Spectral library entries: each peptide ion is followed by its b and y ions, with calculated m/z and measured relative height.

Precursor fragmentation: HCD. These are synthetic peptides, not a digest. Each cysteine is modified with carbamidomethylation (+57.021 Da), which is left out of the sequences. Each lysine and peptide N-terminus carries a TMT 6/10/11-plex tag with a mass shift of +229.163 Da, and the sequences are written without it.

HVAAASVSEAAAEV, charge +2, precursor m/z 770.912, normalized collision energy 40
1081.584[18] b9; 865.509[32] b7; 766.441[100] b6;
679.409[91] b5; 608.372[85] b4; 541.296[32] b9^2+;
537.335[71] b3; 476.774[56] b8^2+; 466.298[71] b2;
433.258[18] b7^2+; 367.229[62] b1; 247.129[18] y2;
118.086[9] y1

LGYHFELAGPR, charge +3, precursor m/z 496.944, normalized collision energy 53
789.425[3] y7; 700.398[4] b4; 642.357[7] y6;
563.339[43] b3; 513.314[9] y5; 400.276[100] b2;
400.230[7] y4; 350.703[4] b4^2+; 343.254[43] b1;
329.193[6] y3; 272.172[6] y2; 175.119[12] y1

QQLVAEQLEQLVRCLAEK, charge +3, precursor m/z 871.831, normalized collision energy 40
1916.047[11] y14; 1474.825[10] y10; 1396.763[9] b10;
1345.782[9] y9; 1268.705[25] b9; 1217.724[7] y8;
1139.662[12] b8; 1128.633[42] y17^2+; 1119.609[10] b17^2+;
1064.604[20] y16^2+; 1026.578[38] b7; 1008.061[35] y15^2+;
1005.571[18] y6; 958.527[34] y14^2+; 898.520[37] b6;
858.487[21] y12^2+; 849.470[41] y5; 769.477[40] b5;
698.440[87] b4; 689.440[22] y4; 673.395[29] y9^2+;
599.371[99] b3; 576.355[38] y3; 552.823[8] y7^2+;
505.318[24] y2; 486.287[100] b2; 376.276[88] y1;
358.229[92] b1